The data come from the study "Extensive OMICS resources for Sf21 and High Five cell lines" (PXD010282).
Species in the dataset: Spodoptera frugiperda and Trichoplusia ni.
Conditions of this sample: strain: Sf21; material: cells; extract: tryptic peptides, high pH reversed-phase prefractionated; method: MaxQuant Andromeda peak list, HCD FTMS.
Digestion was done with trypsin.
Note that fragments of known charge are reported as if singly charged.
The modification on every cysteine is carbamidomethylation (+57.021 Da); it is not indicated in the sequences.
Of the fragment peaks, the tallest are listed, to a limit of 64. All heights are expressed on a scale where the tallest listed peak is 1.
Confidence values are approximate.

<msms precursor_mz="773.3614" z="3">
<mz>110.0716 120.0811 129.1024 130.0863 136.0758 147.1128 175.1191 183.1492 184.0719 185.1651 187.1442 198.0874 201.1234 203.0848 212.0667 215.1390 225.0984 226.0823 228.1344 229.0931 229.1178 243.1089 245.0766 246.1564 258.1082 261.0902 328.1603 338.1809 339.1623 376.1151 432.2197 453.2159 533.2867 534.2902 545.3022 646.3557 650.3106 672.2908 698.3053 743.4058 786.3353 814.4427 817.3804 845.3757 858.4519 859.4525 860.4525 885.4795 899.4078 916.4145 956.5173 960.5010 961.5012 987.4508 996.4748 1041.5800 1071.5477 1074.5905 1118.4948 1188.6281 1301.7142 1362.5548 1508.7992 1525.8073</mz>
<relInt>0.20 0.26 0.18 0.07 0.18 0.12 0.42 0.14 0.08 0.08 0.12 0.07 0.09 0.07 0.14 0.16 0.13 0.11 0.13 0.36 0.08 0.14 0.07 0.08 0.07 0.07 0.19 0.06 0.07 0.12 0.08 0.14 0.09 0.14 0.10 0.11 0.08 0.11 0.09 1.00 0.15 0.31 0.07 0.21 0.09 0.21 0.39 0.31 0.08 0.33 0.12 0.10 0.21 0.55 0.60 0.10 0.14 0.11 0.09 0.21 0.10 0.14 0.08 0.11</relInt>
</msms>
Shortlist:
1. PAHFMNFAAMEDAAAPTLAADR (very strong, 99%)
Calculated mass: 2317.0620 Da; Error: +0.2 ppm; Matched intensity: 48%; Cleavages seen: 14 of 21; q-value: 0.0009; Precursor neutral mass: 2317.062 Da; Residues whose order the peaks leave open: P1-N6, A19-D21
Identified fragments:
743.4058 → y7
987.4508 → b9
175.1191 → y1
916.4145 → b8
814.4427 → y8
885.4795 → y9
120.0811 → imm(F)
845.3757 → b7
110.0716 → imm(H)
215.1390 → internal TL
1071.5477 → y11
1362.5548 → b12
187.1442 → internal TL-28
376.1151 → internal MED
956.5173 → y10
646.3557 → y6
545.3022 → y5
698.3053 → b6
1118.4948 → b10
432.2197 → y4
203.0848 → internal AM
817.3804 → a7
261.0902 → internal ME
258.1082 → internal DAA
245.0766 → internal ED